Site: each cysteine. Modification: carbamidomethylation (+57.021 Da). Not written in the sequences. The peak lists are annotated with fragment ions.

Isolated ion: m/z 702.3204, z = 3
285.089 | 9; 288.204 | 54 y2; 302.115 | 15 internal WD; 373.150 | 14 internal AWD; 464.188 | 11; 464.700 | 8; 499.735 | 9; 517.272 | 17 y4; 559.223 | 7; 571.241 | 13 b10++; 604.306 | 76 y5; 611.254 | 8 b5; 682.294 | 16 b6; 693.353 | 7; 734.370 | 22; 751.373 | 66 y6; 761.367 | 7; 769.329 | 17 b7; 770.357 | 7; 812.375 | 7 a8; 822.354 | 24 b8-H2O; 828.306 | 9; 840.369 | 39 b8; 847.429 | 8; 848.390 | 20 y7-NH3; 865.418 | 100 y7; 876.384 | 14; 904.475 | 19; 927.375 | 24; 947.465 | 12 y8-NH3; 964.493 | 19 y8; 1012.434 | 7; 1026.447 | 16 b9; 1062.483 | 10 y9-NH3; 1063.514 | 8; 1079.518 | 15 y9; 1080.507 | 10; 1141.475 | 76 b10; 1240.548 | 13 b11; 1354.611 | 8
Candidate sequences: {"DVVCHASAWDVNFSNDLR": "very strong, 99%"}
Modified residues: only the fixed ones | Intensity explained: 77% | Bond coverage: 11 of 17 | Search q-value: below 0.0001 | From protein: Peptidyl-dipeptidase A (MXAN_3581, Q1D6F2) | Protein's organism: Myxococcus xanthus

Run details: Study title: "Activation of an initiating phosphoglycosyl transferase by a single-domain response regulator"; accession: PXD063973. The sample was taken from Myxococcus xanthus DK 1622. Sample conditions: strain: DK1622 background; material: cells. Proteolysis was carried out with trypsin. Mass spectrometer Orbitrap Exploris 480, fragmentation HCD.